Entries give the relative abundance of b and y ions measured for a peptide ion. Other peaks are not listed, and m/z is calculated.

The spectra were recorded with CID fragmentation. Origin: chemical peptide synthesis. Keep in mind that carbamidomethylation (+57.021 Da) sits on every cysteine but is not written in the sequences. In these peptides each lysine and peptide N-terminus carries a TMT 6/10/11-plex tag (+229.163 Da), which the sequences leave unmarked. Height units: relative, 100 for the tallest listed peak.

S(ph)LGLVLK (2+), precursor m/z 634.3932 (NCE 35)
(351.2598, 2) "y4++"
(376.2757, 90) "y1+"
(379.7705, 2) "y5++"
(397.1686, 37) "b1+"
(436.3125, 1) "y6++"
(489.3598, 100) "y2+"
(510.2526, 8) "b2+"
(567.2741, 21) "b3+"
(588.4282, 83) "y3+"
(680.3582, 45) "b4+"
(701.5123, 25) "y4+"
(758.5338, 85) "y5+"
(779.4266, 61) "b5+"
(871.6178, 83) "y6+"
(892.5106, 43) "b6+"

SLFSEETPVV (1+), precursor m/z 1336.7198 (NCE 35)
(430.2863, 2) "b2+"
(577.3547, 7) "b3+"
(664.3867, 5) "b4+"
(793.4293, 17) "b5+"
(922.4719, 46) "b6+"
(1023.5196, 100) "b7+"
(1120.5724, 2) "b8+"
(1219.6407, 33) "b9+"

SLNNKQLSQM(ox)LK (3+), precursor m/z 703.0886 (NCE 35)
(376.2757, 33) "y1+"
(489.3598, 17) "y2+"
(508.3187, 17) "b5++"
(572.3480, 83) "b6++"
(628.8900, 100) "b7++"
(658.3721, 50) "b4+"
(672.4060, 17) "b8++"
(736.4353, 33) "b9++"
(809.9530, 17) "b10++"
(851.4858, 17) "y5+"
(866.4950, 17) "b11++"

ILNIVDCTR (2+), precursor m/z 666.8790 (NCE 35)
(276.1666, 3) "y2+"
(343.2543, 27) "b1+"
(436.1973, 83) "y3+"
(456.3383, 18) "b2+"
(551.2242, 7) "y4+"
(570.3813, 26) "b3+"
(650.2927, 11) "y5+"
(683.4653, 27) "b4+"
(763.3767, 8) "y6+"
(782.5338, 26) "b5+"
(877.4196, 24) "y7+"
(897.5607, 100) "b6+"
(990.5037, 43) "y8+"
(1057.5913, 6) "b7+"
(1158.6390, 6) "b8+"